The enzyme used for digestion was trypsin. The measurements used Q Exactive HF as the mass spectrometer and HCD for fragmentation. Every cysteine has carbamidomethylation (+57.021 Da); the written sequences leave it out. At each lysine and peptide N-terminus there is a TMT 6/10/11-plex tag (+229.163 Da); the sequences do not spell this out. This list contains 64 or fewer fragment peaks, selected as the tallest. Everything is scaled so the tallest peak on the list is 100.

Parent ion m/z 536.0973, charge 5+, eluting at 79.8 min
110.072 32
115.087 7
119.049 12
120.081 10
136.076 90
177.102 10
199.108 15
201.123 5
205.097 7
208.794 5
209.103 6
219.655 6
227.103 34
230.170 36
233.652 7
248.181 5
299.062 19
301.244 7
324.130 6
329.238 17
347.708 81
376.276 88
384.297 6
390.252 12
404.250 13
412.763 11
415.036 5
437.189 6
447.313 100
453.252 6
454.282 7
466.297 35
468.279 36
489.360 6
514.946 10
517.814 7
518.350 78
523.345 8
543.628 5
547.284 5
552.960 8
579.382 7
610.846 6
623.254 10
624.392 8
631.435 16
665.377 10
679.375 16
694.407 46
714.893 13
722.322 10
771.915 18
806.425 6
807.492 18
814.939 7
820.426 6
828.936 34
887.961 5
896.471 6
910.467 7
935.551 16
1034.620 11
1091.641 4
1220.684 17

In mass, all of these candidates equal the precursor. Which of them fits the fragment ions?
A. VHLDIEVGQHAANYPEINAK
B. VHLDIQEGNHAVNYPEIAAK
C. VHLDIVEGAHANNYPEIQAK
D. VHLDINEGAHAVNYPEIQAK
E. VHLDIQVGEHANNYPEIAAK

Final answer: E, VHLDIQVGEHANNYPEIAAK. Matched b and y ions: 15 for A, 19 for B, 10 for C, 10 for D and 27 for E.

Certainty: high
Fragment matches: 110.072 [imm. H], 136.076 [imm. Y], 199.108 [int(PE-28)], 209.103 [int(HA)], 227.103 [int(PE)], 230.170 [tag ion], 233.652 [b2^2], 301.244 [a1], 324.130 [int(GEH)], 329.238 [b1], 347.708 [b4^2], 376.276 [y1], 404.250 [b5^2], 437.189 [int(HANN)], 447.313 [y2], 453.252 [b10^3], 466.297 [b2], 468.279 [b6^2], 514.946 [b12^3], 517.814 [b7^2], 518.350 [y3], 552.960 [b13^3], 579.382 [b3], 610.846 [b9^2], 631.435 [y4], 679.375 [b10^2], 694.407 [b4], 714.893 [b11^2], 771.915 [b12^2], 807.492 [b5], 820.426 [b13-17^2], 828.936 [b13^2], 910.467 [b14^2], 935.551 [b6], 1034.620 [b7], 1091.641 [b8], 1220.684 [b9]